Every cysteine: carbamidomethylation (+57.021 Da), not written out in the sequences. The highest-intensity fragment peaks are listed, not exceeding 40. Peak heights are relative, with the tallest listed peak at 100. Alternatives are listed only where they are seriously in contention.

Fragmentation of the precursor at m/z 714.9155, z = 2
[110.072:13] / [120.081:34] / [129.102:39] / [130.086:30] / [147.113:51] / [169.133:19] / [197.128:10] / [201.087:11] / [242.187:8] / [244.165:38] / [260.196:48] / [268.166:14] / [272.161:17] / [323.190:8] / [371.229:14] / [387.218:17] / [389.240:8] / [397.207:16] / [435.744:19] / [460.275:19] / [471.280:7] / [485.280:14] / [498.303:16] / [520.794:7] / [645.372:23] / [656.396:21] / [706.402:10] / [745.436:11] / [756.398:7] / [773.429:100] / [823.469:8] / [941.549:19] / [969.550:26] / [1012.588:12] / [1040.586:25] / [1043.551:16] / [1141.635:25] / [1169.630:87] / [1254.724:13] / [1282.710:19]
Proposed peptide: RDLLFQPVAELK
Estimated confidence: 99%
Modifications: none
Formula: C66H109N17O18
Share of listed intensity explained: 88%
Bonds covered: 8 of 11
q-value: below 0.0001
Peak identities: immonium F at 120.081; y1-H2O at 129.102; y1-NH3 at 130.086; y1 at 147.113; internal PV-CO at 169.133; internal PV at 197.128; internal AE at 201.087; y2-H2O at 242.187; y2 at 260.196; internal PVA at 268.166; y3-H2O at 371.229; b6++ at 387.218; y3 at 389.240; internal PVAE at 397.207; b7++ at 435.744; y4 at 460.275; b8++ at 485.280; b4 at 498.303; b9++ at 520.794; b5 at 645.372; y6 at 656.396; parent-NH3++ at 706.402; a6 at 745.436; b6-NH3 at 756.398; b6 at 773.429; a8 at 941.549; b8 at 969.550; a9 at 1012.588; b9 at 1040.586; a10 at 1141.635; b10 at 1169.630; a11 at 1254.724; b11 at 1282.710

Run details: Sample organism: Mus musculus. Experimental condition: genotype: wild type. Digestion was done with trypsin. Fragmentation: HCD; instrument: Q Exactive Plus.